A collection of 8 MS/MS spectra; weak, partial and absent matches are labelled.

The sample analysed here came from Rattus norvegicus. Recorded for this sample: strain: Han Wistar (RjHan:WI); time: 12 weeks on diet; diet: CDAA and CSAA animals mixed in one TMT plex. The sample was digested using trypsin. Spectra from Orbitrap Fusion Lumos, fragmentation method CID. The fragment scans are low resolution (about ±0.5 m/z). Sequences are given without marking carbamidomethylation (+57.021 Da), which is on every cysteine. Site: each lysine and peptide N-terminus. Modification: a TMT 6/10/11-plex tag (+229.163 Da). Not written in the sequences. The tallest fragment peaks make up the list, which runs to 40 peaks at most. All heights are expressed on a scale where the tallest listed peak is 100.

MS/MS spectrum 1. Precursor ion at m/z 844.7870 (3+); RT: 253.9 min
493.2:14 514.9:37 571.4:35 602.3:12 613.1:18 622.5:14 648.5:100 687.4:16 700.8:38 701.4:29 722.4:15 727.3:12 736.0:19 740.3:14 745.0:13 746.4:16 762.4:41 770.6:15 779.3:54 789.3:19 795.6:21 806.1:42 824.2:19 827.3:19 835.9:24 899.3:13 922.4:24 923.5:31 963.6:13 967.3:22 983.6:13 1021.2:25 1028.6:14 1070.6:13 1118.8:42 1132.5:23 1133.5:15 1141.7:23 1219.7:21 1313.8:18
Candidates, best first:
#1 SVASIGGNIITASPISDLNPVFM	probable
Mods: only the fixed ones; Calculated monoisotopic mass: 2531.3508 Da; Error: -4.6 ppm; Source protein: Xanthine dehydrogenase/oxidase (Xdh, P22985); Position in protein: 343-365; Residues whose order the peaks leave open: S1-I9, T11-A12, P14-I15, S16-L18, P20-V21, F22-M23
Matched peaks:
493.2	y4
514.9	b9++
571.4	b10++
613.1	b11-H2O++
648.5	b12-H2O++
687.4	b5 or y13-H2O++
700.8	b13++
806.1	b15++
922.4	y8
963.6	b18++
1028.6	b9
1118.8	b21++
1132.5	y10
1133.5	y10 iso1
1141.7	b10
1219.7	y11
1313.8	b12

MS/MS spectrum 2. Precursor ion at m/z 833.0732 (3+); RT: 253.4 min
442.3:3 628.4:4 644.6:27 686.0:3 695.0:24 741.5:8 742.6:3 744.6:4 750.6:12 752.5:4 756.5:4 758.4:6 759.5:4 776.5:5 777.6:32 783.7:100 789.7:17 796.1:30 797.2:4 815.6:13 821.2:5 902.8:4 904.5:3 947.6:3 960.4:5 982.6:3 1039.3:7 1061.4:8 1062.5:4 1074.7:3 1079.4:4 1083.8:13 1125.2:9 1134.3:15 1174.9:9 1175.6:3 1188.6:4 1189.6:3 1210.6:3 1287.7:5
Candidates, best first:
#1 VLWLGDCDVTDSGCSSLATVL	probable
Mods: only the fixed ones; Calculated monoisotopic mass: 2496.2079 Da; Error: -4.1 ppm; Source protein: Ribonuclease inhibitor (Rnh1, P29315); Position in protein: 369-389; Residues whose order the peaks leave open: V1-L2, G5-D8, G13-C14, S15-A18, V20-L21
Matched peaks:
442.3	b2
628.4	b3
644.6	b9++
686.0	b10-H2O++
695.0	b10++
741.5	b4
742.6	b4 iso1
752.5	b11++
796.1	b12++
815.6	b13-H2O++
904.5	b14++
982.6	b16-H2O++
1074.7	b18-H2O++
1083.8	b18++
1125.2	b19-H2O++
1134.3	b19++
1174.9	b20-H2O++
1188.6	b8
1189.6	b8 iso1
1210.6	y12
1287.7	b9

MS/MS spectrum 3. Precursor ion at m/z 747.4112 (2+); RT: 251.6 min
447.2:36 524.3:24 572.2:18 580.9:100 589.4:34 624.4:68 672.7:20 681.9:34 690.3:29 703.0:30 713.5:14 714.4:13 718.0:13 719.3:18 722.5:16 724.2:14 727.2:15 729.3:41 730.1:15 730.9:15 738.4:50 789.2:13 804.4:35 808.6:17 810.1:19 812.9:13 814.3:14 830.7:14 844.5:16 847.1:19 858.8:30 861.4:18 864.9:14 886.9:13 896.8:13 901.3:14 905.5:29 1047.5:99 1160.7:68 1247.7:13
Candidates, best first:
#1 VFITNGWLSDL	confident
Mods: only the fixed ones; Calculated monoisotopic mass: 1492.8129 Da; Error: -3.4 ppm; Source protein: Long-chain specific acyl-CoA dehydrogenase, mitochondrial (Acadl, P15650); Position in protein: 202-212; Residues whose order the peaks leave open: V1-I3, N5-G6, D10-L11
Matched peaks:
447.2	y4
589.4	b3
690.3	y6 or b4
738.4	p-H2O++
804.4	y7
844.5	b6-NH3
861.4	b6
905.5	y8
1047.5	b7
1160.7	b8
1247.7	b9

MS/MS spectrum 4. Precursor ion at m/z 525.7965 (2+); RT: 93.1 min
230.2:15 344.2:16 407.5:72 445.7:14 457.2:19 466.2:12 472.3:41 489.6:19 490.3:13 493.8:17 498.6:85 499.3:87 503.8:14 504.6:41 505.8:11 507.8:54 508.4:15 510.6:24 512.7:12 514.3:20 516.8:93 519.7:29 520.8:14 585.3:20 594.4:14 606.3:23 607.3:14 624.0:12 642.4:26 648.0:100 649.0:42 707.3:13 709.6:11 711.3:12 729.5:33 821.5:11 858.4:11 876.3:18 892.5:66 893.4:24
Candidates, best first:
#1 NIQGSFR	probable
#2 NLQGSFR	unlikely
I/L variants: identical fragment masses.
Mods: only the fixed ones; Calculated monoisotopic mass: 1049.5821 Da; Error: -3.5 ppm; Residues whose order the peaks leave open: none
Matched peaks for the first candidate:
344.2	b1
457.2	b2
466.2	y4
516.8	p-H2O++
585.3	b3
594.4	y5
642.4	b4
707.3	y6
711.3	b5-H2O
729.5	b5
858.4	b6-H2O
876.3	b6

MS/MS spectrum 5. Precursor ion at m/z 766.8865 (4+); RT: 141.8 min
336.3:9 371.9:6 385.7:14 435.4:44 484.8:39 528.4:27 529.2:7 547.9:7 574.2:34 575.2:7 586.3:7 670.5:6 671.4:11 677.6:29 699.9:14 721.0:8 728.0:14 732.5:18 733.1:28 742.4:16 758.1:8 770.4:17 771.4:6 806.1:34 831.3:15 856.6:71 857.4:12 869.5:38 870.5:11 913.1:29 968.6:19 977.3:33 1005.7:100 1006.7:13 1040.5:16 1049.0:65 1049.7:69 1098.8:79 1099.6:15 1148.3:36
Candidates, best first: unknown

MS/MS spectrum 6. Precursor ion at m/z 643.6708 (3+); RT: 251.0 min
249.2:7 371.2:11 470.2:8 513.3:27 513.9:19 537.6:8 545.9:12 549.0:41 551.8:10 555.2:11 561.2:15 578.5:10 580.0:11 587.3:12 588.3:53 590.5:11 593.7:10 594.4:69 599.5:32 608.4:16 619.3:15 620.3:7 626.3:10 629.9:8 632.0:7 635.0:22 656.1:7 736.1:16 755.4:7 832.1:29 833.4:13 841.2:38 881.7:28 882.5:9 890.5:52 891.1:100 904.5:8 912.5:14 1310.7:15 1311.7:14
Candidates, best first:
#1 YLYDQLATICPIVM	probable
Mods: only the fixed ones; Calculated monoisotopic mass: 1927.9990 Da; Error: -4.4 ppm; Source protein: Glutamate--cysteine ligase catalytic subunit (Gclc, P19468); Position in protein: 264-277; Residues whose order the peaks leave open: Y1-Q5, P11-I12
Matched peaks:
249.2	y2
549.0	b7++
590.5	b8-H2O++
599.5	b8++
619.3	y5
620.3	y5 iso1
656.1	b9++
736.1	b10++
832.1	b12-H2O++
833.4	y7
841.2	b12++
881.7	b13-H2O++
890.5	b13++
904.5	y8
912.5	b5
1310.7	b9
1311.7	b9 iso1

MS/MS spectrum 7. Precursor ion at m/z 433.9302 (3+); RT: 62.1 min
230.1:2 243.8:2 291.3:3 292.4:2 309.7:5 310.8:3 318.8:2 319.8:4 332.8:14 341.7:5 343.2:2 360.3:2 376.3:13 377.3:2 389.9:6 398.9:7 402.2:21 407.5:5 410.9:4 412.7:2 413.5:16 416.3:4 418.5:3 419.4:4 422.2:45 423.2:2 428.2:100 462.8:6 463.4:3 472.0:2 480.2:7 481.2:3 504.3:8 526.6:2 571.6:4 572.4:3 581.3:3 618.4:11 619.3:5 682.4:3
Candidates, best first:
#1 LHTTNQK	confident
Mods: only the fixed ones; Calculated monoisotopic mass: 1298.7712 Da; Error: -1.9 ppm; Source protein: CD48 antigen (Cd48, P10252); Position in protein: 57-63; Residues whose order the peaks leave open: none
Matched peaks:
332.8	b4-H2O++
341.7	b4++
343.2	b1
360.3	y4++
376.3	y1
377.3	y1 iso1
402.2	y5-NH3++ or y5-H2O++
410.9	y5++
428.2	p-H2O+++
462.8	b6++
480.2	b2
481.2	b2 iso1
504.3	y2
581.3	b3
618.4	y3
619.3	y3 iso1
682.4	b4

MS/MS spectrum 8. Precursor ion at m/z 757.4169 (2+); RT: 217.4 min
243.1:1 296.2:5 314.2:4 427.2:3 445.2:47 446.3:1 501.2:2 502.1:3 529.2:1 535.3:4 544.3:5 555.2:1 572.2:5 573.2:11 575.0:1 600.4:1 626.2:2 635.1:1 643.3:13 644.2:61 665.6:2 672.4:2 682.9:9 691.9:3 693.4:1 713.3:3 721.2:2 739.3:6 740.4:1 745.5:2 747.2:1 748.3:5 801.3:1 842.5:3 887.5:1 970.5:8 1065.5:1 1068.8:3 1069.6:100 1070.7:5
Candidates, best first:
#1 AALDLEQVPSEL	probable
Mods: only the fixed ones; Calculated monoisotopic mass: 1512.8238 Da; Error: -3.0 ppm; Source protein: Leucine-rich PPR motif-containing protein, mitochondrial (Lrpprc, Q5SGE0); Position in protein: 1128-1139; Residues whose order the peaks leave open: A1-E6, P9-L12
Matched peaks:
427.2	y4-H2O
445.2	y4
446.3	y4 iso1
544.3	y5
572.2	a4
672.4	y6
842.5	b6
970.5	b7
1069.6	b8
1070.7	b8 iso1